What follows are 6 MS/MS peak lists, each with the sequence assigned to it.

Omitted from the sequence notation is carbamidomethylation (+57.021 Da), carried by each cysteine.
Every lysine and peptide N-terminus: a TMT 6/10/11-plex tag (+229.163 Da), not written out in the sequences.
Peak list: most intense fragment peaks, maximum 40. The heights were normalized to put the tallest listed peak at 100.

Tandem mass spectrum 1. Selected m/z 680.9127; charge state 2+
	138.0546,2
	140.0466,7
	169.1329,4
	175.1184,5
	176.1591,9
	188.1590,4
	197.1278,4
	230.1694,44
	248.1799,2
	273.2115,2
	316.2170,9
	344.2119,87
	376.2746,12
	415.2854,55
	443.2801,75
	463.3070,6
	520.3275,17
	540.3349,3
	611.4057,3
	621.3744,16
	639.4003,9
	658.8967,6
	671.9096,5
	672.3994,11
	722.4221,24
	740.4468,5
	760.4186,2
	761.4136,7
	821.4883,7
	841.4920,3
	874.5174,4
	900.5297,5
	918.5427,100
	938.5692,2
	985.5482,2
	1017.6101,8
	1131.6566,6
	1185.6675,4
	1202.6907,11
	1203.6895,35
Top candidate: NVPVTTGSK (99%)
Peak annotations:
	138.0546,2 unknown
	140.0466,7 unknown
	169.1329,4 internal VP-CO
	175.1184,5 unknown
	176.1591,9 unknown
	188.1590,4 unknown
	197.1278,4 internal VP
	230.1694,44 whole tag
	248.1799,2 unknown
	273.2115,2 unknown
	316.2170,9 a1
	344.2119,87 b1
	376.2746,12 y1
	415.2854,55 a2
	443.2801,75 b2
	463.3070,6 y2
	520.3275,17 y3
	540.3349,3 b3
	611.4057,3 a4
	621.3744,16 y4
	639.4003,9 b4
	658.8967,6 unknown
	671.9096,5 prec-H2O(2+)
	672.3994,11 prec-NH3(2+)
	722.4221,24 y5
	740.4468,5 b5
	760.4186,2 unknown
	761.4136,7 unknown
	821.4883,7 y6
	841.4920,3 b6
	874.5174,4 unknown
	900.5297,5 y7-H2O
	918.5427,100 y7
	938.5692,2 unknown
	985.5482,2 b8
	1017.6101,8 y8
	1131.6566,6 unknown
	1185.6675,4 unknown
	1202.6907,11 unknown
	1203.6895,35 unknown

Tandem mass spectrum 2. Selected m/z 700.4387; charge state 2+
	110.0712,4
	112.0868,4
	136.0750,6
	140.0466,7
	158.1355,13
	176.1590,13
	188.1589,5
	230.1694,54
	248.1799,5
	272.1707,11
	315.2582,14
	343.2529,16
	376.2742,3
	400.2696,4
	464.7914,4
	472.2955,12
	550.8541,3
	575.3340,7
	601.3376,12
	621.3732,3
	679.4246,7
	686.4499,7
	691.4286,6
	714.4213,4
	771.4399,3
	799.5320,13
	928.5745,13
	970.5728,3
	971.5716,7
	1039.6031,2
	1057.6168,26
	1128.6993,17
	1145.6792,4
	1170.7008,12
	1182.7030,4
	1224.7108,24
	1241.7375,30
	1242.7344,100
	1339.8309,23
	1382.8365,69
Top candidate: IEELGKPR (99%)
Peak annotations:
	110.0712,4 unknown
	112.0868,4 R-NH3 immonium
	136.0750,6 unknown
	140.0466,7 unknown
	158.1355,13 unknown
	176.1590,13 unknown
	188.1589,5 unknown
	230.1694,54 whole tag
	248.1799,5 unknown
	272.1707,11 y2
	315.2582,14 a1
	343.2529,16 b1
	376.2742,3 unknown
	400.2696,4 y5(2+)
	464.7914,4 y6(2+)
	472.2955,12 b2
	550.8541,3 unknown
	575.3340,7 unknown
	601.3376,12 b3
	621.3732,3 unknown
	679.4246,7 unknown
	686.4499,7 y4
	691.4286,6 prec-H2O(2+)
	714.4213,4 b4
	771.4399,3 b5
	799.5320,13 y5
	928.5745,13 y6
	970.5728,3 unknown
	971.5716,7 unknown
	1039.6031,2 y7-H2O
	1057.6168,26 y7
	1128.6993,17 b6
	1145.6792,4 unknown
	1170.7008,12 unknown
	1182.7030,4 unknown
	1224.7108,24 unknown
	1241.7375,30 unknown
	1242.7344,100 unknown
	1339.8309,23 unknown
	1382.8365,69 unknown

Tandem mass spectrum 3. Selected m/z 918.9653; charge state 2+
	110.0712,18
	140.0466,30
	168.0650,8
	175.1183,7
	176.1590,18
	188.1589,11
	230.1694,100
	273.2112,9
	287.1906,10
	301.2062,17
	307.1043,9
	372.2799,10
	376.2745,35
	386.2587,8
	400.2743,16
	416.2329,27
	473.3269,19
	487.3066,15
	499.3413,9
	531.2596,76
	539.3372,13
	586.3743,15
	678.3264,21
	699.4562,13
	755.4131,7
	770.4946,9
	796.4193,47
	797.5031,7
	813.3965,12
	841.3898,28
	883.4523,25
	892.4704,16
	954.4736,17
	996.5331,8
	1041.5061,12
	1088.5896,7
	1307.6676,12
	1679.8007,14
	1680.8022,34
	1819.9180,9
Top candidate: ADDFYLSPCYK (99%)
Peak annotations:
	110.0712,18 unknown
	140.0466,30 unknown
	168.0650,8 unknown
	175.1183,7 unknown
	176.1590,18 unknown
	188.1589,11 unknown
	230.1694,100 whole tag
	273.2112,9 a1
	287.1906,10 unknown
	301.2062,17 b1
	307.1043,9 unknown
	372.2799,10 unknown
	376.2745,35 y1
	386.2587,8 unknown
	400.2743,16 unknown
	416.2329,27 b2
	473.3269,19 unknown
	487.3066,15 unknown
	499.3413,9 unknown
	531.2596,76 b3
	539.3372,13 y2
	586.3743,15 unknown
	678.3264,21 b4
	699.4562,13 unknown
	755.4131,7 unknown
	770.4946,9 unknown
	796.4193,47 y4
	797.5031,7 unknown
	813.3965,12 a5
	841.3898,28 b5
	883.4523,25 y5
	892.4704,16 unknown
	954.4736,17 b6
	996.5331,8 y6
	1041.5061,12 b7
	1088.5896,7 unknown
	1307.6676,12 unknown
	1679.8007,14 unknown
	1680.8022,34 unknown
	1819.9180,9 unknown

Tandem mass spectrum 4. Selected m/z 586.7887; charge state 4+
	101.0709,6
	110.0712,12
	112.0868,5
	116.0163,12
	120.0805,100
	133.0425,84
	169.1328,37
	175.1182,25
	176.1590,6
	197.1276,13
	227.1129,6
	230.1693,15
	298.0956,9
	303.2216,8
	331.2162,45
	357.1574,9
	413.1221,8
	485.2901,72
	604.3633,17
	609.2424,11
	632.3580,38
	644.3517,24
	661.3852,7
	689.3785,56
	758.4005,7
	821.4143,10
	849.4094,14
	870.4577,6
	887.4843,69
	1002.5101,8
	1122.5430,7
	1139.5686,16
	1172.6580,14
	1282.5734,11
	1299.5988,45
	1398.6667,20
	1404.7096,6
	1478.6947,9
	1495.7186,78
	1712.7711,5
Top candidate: TPGFGCPVCHDSRPVLCR (99%)
Peak annotations:
	101.0709,6 unknown
	110.0712,12 H immonium
	112.0868,5 R-NH3 immonium
	116.0163,12 unknown
	120.0805,100 F immonium
	133.0425,84 C(cam) immonium
	169.1328,37 internal PV-CO
	175.1182,25 y1
	176.1590,6 unknown
	197.1276,13 internal PV
	227.1129,6 unknown
	230.1693,15 whole tag
	298.0956,9 internal CH
	303.2216,8 a1
	331.2162,45 b1
	357.1574,9 internal CPV
	413.1221,8 internal CHD
	485.2901,72 b3
	604.3633,17 a4
	609.2424,11 internal PVCHD
	632.3580,38 b4
	644.3517,24 y5
	661.3852,7 a5
	689.3785,56 b5
	758.4005,7 unknown
	821.4143,10 a6
	849.4094,14 b6
	870.4577,6 y7-NH3
	887.4843,69 y7
	1002.5101,8 y8
	1122.5430,7 y9-NH3
	1139.5686,16 y9
	1172.6580,14 unknown
	1282.5734,11 y10-NH3
	1299.5988,45 y10
	1398.6667,20 y11
	1404.7096,6 unknown
	1478.6947,9 y12-NH3
	1495.7186,78 y12
	1712.7711,5 y14

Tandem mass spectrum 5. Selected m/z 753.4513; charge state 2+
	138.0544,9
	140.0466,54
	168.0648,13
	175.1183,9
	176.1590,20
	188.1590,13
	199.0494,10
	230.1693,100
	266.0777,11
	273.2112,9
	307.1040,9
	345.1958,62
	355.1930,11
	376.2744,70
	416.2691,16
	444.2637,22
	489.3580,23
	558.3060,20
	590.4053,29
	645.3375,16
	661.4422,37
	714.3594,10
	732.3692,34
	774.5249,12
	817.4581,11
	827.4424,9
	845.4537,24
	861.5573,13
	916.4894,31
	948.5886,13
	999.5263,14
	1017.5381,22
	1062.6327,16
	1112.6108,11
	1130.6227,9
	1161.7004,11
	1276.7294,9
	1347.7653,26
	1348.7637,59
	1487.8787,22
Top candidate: DVNSSIATIK (99%)
Peak annotations:
	138.0544,9 unknown
	140.0466,54 unknown
	168.0648,13 unknown
	175.1183,9 unknown
	176.1590,20 unknown
	188.1590,13 unknown
	199.0494,10 unknown
	230.1693,100 whole tag
	266.0777,11 unknown
	273.2112,9 unknown
	307.1040,9 unknown
	345.1958,62 b1
	355.1930,11 unknown
	376.2744,70 y1
	416.2691,16 a2
	444.2637,22 b2
	489.3580,23 y2
	558.3060,20 b3
	590.4053,29 y3
	645.3375,16 b4
	661.4422,37 y4
	714.3594,10 b5-H2O
	732.3692,34 b5
	774.5249,12 y5
	817.4581,11 a6
	827.4424,9 b6-H2O
	845.4537,24 b6
	861.5573,13 y6
	916.4894,31 b7
	948.5886,13 y7
	999.5263,14 b8-H2O
	1017.5381,22 b8
	1062.6327,16 y8
	1112.6108,11 b9-H2O
	1130.6227,9 b9
	1161.7004,11 y9
	1276.7294,9 unknown
	1347.7653,26 unknown
	1348.7637,59 unknown
	1487.8787,22 unknown

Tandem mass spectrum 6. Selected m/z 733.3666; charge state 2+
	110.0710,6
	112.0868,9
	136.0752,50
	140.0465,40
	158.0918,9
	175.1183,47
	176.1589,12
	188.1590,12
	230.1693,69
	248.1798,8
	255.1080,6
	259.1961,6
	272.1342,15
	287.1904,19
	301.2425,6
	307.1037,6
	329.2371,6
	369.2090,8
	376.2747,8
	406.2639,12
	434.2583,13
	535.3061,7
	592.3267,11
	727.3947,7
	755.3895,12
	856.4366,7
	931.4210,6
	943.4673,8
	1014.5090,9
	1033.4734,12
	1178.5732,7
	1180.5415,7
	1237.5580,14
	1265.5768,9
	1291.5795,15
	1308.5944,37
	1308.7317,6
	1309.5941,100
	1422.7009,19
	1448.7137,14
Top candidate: GFTGYTSAYNR (99%)
Peak annotations:
	110.0710,6 unknown
	112.0868,9 R-NH3 immonium
	136.0752,50 Y immonium
	140.0465,40 unknown
	158.0918,9 y1-NH3
	175.1183,47 y1
	176.1589,12 unknown
	188.1590,12 unknown
	230.1693,69 whole tag
	248.1798,8 unknown
	255.1080,6 unknown
	259.1961,6 a1
	272.1342,15 y2-NH3
	287.1904,19 b1
	301.2425,6 unknown
	307.1037,6 unknown
	329.2371,6 unknown
	369.2090,8 unknown
	376.2747,8 unknown
	406.2639,12 a2
	434.2583,13 b2
	535.3061,7 b3
	592.3267,11 b4
	727.3947,7 a5
	755.3895,12 b5
	856.4366,7 b6
	931.4210,6 y8
	943.4673,8 b7
	1014.5090,9 b8
	1033.4734,12 unknown
	1178.5732,7 unknown
	1180.5415,7 unknown
	1237.5580,14 unknown
	1265.5768,9 unknown
	1291.5795,15 unknown
	1308.5944,37 unknown
	1308.7317,6 unknown
	1309.5941,100 unknown
	1422.7009,19 unknown
	1448.7137,14 unknown

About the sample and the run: Sample organism: Nematostella vectensis. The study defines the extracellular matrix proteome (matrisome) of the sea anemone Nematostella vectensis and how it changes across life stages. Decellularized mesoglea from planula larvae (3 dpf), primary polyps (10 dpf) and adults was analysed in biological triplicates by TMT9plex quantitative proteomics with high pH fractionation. The enzyme used for digestion was trypsin. Instrument of acquisition: Q Exactive.